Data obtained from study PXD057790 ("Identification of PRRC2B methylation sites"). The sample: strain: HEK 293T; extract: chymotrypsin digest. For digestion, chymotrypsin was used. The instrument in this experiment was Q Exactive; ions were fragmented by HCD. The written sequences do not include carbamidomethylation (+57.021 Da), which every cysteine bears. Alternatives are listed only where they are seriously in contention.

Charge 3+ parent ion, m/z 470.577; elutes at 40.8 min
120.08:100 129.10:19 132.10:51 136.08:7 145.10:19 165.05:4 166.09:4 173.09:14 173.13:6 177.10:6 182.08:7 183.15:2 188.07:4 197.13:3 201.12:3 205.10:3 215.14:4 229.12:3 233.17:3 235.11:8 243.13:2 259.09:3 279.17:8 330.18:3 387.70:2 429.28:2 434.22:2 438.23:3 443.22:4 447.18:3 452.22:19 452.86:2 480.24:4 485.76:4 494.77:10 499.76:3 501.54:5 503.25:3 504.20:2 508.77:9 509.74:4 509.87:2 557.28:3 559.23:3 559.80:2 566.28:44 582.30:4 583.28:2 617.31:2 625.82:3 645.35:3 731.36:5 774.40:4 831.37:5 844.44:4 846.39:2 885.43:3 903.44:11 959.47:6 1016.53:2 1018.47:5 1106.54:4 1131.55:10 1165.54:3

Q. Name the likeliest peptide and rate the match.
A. TAKKSEEEIDFL
Estimated confidence: firm, 99%

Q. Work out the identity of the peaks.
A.
imm. F 120.08
y1 132.10
a2 145.10
b2 173.09
internal-ID-CO 201.12
internal-EI-CO 215.14
internal-ID 229.12
internal-EI 243.13
internal-EE 259.09
y2 279.17
b7^2 387.70
b4 429.28
b8-H2O^2 443.22
b8^2 452.22
b9-H2O^2 499.76
b9^2 508.77
b10-H2O^2 557.28
b10^2 566.28
b6 645.35
b7 774.40
b8-H2O 885.43
b8 903.44
b9 1016.53
b10 1131.55

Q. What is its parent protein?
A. Eukaryotic translation initiation factor 3 subunit L (EIF3L, Q9Y262), residues 204 to 215.